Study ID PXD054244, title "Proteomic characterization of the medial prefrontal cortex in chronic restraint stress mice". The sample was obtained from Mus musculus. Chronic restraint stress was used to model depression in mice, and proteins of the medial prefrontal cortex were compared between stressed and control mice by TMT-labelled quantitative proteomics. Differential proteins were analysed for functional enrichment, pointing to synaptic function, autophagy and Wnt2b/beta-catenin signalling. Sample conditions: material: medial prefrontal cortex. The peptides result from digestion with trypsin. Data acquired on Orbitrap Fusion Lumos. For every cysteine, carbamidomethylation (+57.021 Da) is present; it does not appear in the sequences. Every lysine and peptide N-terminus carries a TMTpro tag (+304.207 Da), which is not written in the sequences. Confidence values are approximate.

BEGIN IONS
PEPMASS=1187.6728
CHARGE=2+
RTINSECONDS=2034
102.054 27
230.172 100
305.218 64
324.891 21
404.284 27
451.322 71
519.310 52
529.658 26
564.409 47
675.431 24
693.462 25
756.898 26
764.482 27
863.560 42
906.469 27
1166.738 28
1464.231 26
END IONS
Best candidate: VDSNKEDDVAELK (high, 99%)
Modified residues: only the fixed ones; Molecular formula: C84[13C]21H175N19[15N]6O35; Mass error: +4.3 ppm; Bond coverage: 6 of 12; Measured neutral mass: 2373.331 Da
Annotation: E immonium 102.05 | intact tag 305.22 | b1 404.28 | y1 451.32 | b2 519.31 | y2 564.41 | y3-H2O 675.43 | y4 764.48 | y5 863.56